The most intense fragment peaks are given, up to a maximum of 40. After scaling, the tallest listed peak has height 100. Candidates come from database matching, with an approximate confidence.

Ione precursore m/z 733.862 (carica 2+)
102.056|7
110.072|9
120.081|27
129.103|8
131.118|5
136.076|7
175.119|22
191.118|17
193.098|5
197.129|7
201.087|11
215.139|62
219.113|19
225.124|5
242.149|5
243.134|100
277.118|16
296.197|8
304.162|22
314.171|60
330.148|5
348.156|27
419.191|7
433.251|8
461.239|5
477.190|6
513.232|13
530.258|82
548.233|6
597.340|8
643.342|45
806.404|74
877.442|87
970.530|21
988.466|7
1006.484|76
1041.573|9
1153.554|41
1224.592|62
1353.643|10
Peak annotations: y1 175.119; y2 304.162; y4 530.258; y5 643.342; y6 806.404; y7 877.442; y8 1006.484; y9 1153.554; y10 1224.592; y11 1353.643; b2 243.134; b3 314.171; b4 461.239; y4-NH3 513.232; y8-H2O 988.466; b2-H2O 225.124; a2 215.139; a4 433.251; internal AF-CO 191.118; internal EA 201.087; internal AF 219.113; internal FE 277.118; internal EAF-H2O 330.148; internal EAF 348.156; internal AFEA 419.191; imm(E) 102.056; imm(F) 120.081; imm(Y) 136.076
Candidates, best first:
* IEAFEAYLPEER (99%)
Modifications: none; Monoisotopic mass: 1465.7089 Da; Intensity explained: 90%; Bonds covered: 10 of 11; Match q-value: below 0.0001; Protein: S8 family serine peptidase (GPY51_10405, A0A6L9JS33); Location: 151-162; Species: Photorhabdus laumondii; Observed mass: 1465.709 Da

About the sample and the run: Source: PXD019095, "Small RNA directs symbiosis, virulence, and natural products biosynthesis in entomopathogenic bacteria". Source organism: Photorhabdus laumondii. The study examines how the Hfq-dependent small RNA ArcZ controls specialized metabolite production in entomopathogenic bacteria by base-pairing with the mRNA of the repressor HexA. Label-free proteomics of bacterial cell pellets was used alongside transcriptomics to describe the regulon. Digestion protease: trypsin. MS/MS acquired on Q Exactive.